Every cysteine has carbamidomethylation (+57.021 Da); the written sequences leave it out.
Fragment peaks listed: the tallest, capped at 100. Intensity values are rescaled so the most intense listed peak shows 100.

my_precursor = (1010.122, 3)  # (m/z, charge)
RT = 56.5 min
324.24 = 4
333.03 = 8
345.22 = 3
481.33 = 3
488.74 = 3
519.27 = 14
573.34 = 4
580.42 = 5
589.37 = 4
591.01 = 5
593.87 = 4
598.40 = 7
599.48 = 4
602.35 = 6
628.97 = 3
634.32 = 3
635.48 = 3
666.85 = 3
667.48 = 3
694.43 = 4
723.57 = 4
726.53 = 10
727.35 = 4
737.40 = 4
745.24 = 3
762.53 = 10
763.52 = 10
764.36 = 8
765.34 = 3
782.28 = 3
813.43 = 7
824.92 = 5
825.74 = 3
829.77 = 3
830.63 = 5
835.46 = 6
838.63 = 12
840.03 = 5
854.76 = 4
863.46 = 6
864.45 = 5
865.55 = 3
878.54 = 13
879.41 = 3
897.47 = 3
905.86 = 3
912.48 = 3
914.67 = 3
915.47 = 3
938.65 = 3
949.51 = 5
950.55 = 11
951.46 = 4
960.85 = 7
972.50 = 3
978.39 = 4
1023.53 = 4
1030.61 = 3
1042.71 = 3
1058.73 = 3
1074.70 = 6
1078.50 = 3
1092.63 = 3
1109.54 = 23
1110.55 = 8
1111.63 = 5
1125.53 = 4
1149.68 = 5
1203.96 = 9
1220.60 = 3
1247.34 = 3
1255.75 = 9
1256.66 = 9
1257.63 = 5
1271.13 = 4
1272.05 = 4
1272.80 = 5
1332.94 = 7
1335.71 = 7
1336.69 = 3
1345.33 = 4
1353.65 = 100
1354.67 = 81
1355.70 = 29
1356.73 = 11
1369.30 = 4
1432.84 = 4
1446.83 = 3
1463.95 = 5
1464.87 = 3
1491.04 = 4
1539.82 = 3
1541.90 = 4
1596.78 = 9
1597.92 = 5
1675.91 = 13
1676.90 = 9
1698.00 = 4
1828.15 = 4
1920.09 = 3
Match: LVEKQQSTCKETGWPFCADEDWGEK
Assignment confidence: 0.99
Matched intensity: 50%; Backbone bonds with an ion: 13 of 24; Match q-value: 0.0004; Neutral mass: 3027.344 Da
Ion assignments: 519.27 (y4); 580.42 (b5-H2O); 598.40 (b5); 634.32 (y5); 726.53 (b6); 727.35 (b6+i); 813.43 (b7); 838.63 (b14^2); 878.54 (y7); 879.41 (y7+i); 914.67 (b8); 949.51 (y8); 1074.70 (b9); 1109.54 (y9); 1110.55 (y9+i); 1255.75 (b21^2); 1353.65 (y11); 1354.67 (y11+i); 1432.84 (b12); 1539.82 (y12); 1596.78 (y13); 1597.92 (y13+i); 1675.91 (b14); 1676.90 (b14+i); 1920.09 (b16)

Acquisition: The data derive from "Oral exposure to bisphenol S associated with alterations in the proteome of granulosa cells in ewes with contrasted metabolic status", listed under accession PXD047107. Organism(s): Ovis aries. The sample: strain: Ile-de-France; material: granulosa cells from preovulatory follicles; fraction: gel band 3. Protease: trypsin. Instrument for these spectra: LTQ Orbitrap Velos. Fragment m/z values are accurate only to about 0.5.